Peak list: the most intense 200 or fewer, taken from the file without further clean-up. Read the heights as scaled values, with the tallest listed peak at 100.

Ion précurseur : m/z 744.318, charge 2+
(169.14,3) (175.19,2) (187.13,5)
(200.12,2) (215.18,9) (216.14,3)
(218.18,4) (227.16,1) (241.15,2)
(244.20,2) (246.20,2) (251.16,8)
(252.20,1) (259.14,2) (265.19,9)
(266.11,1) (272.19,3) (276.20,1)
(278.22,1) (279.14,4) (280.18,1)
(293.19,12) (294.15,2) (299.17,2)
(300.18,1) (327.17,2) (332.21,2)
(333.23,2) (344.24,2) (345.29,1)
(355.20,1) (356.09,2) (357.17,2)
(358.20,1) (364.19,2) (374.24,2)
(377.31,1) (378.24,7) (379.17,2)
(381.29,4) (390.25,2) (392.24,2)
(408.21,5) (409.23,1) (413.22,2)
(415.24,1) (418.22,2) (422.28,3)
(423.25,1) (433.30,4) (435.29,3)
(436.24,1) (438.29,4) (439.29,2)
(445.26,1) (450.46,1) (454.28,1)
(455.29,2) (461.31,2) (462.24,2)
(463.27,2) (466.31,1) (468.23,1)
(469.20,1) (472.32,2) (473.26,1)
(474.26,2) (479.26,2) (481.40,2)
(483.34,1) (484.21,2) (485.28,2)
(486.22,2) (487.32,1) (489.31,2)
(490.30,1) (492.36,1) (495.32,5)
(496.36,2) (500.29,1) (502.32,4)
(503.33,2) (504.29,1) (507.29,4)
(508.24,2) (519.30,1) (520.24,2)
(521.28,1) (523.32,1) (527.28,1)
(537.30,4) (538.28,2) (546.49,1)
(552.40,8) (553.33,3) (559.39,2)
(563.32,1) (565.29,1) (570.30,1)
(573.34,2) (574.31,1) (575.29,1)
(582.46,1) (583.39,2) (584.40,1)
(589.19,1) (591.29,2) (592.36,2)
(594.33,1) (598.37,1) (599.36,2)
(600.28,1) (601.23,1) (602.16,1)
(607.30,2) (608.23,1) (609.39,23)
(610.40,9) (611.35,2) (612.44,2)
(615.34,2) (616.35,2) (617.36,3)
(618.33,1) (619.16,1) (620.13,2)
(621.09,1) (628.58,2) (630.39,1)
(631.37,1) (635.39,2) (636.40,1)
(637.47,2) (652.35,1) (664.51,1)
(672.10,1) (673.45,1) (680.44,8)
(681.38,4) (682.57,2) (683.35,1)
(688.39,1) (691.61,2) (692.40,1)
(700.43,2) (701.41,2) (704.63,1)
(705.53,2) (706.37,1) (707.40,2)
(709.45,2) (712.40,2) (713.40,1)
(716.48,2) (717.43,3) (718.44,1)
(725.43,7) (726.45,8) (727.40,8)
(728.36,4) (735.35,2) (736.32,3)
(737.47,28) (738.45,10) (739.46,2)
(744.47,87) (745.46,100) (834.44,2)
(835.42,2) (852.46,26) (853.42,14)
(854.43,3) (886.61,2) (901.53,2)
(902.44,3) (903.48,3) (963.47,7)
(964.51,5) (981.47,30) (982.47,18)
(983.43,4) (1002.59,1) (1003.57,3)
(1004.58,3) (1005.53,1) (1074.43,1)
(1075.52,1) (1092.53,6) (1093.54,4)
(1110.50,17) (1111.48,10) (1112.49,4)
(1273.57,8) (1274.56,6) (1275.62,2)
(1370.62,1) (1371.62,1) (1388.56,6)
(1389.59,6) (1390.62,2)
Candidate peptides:
- VDYEEDGAGGGGYAK 0.99
Modified residues: none; Calculated mass: 1486.6212 Da; Share of listed intensity explained: 37%; Bond coverage: 13 of 14; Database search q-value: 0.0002; Measured neutral mass: 1486.621 Da; Residues the ladder does not order: A14-K15
Fragment assignments: 187.13 [a2]; 215.18 [b2]; 218.18 [y2]; 378.24 [b3]; 379.17 [b3 iso1]; 381.29 [y3]; 438.29 [y4]; 479.26 [a4]; 489.31 [b4-18]; 495.32 [y5]; 496.36 [y5 iso1]; 507.29 [b4]; 508.24 [b4 iso1]; 552.40 [y6]; 553.33 [y6 iso1]; 609.39 [y7]; 610.40 [y7 iso1]; 680.44 [y8]; 681.38 [y8 iso1]; 737.47 [y9]; 738.45 [y9 iso1]; 834.44 [y10-18]; 835.42 [y10-17]; 852.46 [y10]; 853.42 [y10 iso1]; 963.47 [y11-18]; 981.47 [y11]; 982.47 [y11 iso1]; 1092.53 [y12-18]; 1110.50 [y12]; 1111.48 [y12 iso1]; 1273.57 [y13]; 1274.56 [y13 iso1]; 1370.62 [y14-18]; 1388.56 [y14]; 1389.59 [y14 iso1]

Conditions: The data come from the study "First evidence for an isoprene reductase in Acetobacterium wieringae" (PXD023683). Experimental condition: organism: enrichment culture (Acetobacterium wieringae and Comamonas sp.); material: cells; medium: H2/bicarbonate minimal medium; treatment: no isoprene; time: 10 days. Digestion protease: trypsin. Peptides were fragmented with HCD and the spectra were recorded on Orbitrap Fusion Lumos. Fragment tolerance: 0.5 m/z.